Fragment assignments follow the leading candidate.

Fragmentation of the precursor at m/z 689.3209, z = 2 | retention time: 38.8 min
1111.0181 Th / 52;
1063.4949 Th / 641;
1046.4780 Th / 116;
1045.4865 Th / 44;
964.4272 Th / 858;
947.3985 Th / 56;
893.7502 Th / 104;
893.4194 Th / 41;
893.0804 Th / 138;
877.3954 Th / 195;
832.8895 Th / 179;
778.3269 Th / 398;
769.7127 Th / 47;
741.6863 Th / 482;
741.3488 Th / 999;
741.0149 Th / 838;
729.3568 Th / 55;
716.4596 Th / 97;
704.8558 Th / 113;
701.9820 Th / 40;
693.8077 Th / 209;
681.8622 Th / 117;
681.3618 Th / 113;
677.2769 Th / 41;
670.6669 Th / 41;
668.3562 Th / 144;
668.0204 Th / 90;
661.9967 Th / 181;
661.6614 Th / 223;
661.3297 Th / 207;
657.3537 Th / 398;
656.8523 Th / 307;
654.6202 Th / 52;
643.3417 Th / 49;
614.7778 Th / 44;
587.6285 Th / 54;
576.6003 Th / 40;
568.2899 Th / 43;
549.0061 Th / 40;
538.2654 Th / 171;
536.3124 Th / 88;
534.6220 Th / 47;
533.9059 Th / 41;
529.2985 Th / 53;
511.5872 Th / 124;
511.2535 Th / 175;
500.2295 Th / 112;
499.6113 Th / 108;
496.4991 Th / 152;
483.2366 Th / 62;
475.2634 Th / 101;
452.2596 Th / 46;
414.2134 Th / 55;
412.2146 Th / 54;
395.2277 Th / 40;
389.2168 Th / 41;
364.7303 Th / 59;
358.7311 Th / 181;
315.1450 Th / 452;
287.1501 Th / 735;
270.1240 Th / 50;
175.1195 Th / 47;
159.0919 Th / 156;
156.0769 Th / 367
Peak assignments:
m/z 175.12: y_1
m/z 677.28: y_5
m/z 778.33: y_6
m/z 877.40: y_7
m/z 964.43: y_8
m/z 1063.49: y_9
m/z 315.15: b_2
m/z 414.21: b_3
m/z 947.40: y_8-NH3
m/z 1045.49: y_9-H2O
m/z 1046.48: y_9-NH3
m/z 483.24: b_4-H2O
m/z 287.15: a_2
m/z 159.09: imm W
Peptide call: [+57.0215]-AWVSVTNNC[+57.0215]NR
Confidence in the match: 60%
Neutral mass: 1376.627 Da

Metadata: Source species: Mus musculus. Conditions of this sample: material: soleus muscle fiber sarcoplasm, laser-microdissected; extract: tryptic digest. Protease used: trypsin. Measurements were performed with Q Exactive as the instrument.